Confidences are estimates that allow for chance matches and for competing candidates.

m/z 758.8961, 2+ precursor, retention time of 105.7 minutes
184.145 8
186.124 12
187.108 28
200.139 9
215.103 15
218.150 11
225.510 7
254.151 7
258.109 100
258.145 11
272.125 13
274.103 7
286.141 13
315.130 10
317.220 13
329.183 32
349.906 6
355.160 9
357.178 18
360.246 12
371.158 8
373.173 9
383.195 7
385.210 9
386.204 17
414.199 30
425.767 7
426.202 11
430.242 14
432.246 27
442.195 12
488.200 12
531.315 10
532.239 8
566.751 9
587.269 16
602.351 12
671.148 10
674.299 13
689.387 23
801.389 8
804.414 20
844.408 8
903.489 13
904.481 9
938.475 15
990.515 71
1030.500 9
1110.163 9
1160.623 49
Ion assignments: y2 +AK (218.150); y3 +V (317.220); y4 +D (432.246); y5 +V (531.315); y6 +A (602.351); y7 +S (689.387); y8 +D (804.414); y9 +V (903.489); y10 +S (990.515); y12 +GI (1160.623); b3 +AAD (258.109); b4 +V (357.178); b5 +G (414.199); y2-H2O (200.139); a4 (329.183); a5 (386.204); SV internal (187.108); DV internal (215.103); GIS internal (258.145); DVG internal (272.125); DSA internal (274.103); ADV internal (286.141); VDSA internal (373.173); DVGI internal (385.210)
Call: AADVGISVDSAVDVAK
Confidence in the match: almost certain, 99%
Calculated monoisotopic mass: 1515.7781 Da | Precursor mass error: -0.3 ppm | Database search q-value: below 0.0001

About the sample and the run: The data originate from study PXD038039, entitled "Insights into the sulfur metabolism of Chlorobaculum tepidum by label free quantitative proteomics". This one is from Chlorobaculum tepidum TLS. Experimental condition: material: whole cell lysate; time: 40 hours post incubation. enzyme=trypsin. Note that fragmentation was by HCD.